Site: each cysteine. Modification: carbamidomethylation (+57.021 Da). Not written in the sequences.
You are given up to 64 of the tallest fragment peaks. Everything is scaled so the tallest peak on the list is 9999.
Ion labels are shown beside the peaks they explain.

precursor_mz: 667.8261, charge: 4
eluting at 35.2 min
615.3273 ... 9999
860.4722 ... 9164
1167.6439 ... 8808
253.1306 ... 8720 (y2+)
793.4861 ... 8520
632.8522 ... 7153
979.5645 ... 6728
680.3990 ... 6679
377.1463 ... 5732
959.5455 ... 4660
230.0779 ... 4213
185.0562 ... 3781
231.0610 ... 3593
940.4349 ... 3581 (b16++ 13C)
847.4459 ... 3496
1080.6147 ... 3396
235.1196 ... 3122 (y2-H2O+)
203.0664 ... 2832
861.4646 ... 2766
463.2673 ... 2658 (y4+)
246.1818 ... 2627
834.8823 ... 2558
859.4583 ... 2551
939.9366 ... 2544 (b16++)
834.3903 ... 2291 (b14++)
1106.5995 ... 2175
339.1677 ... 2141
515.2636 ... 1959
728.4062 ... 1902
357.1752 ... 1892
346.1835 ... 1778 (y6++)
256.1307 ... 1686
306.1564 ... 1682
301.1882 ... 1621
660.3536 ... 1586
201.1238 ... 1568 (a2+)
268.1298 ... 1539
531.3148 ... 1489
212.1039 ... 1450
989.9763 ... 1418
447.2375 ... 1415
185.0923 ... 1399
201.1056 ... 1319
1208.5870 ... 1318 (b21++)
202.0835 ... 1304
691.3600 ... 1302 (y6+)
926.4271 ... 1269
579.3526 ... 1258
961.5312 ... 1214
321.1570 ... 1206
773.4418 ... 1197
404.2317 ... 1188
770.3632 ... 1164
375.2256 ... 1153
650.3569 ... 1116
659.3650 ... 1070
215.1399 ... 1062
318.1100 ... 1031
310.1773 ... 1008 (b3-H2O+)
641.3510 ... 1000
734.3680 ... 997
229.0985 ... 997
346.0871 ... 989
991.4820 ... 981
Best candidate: IDVSHYDIESLEHEPNVPMPIPH
Conf.: 0.60
Measured neutral mass: 2667.275 Da

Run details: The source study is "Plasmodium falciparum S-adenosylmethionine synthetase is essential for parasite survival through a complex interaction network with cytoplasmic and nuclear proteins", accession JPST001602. Recorded for this sample: organism: Plasmodium falciparum; strain: NF54; extract: streptavidin pull-down of biotinylated proteins; method: nanoLC-MS/MS Orbitrap Exploris 480 DDA positive mode. The protease here was trypsin. Fragmentation was done with HCD.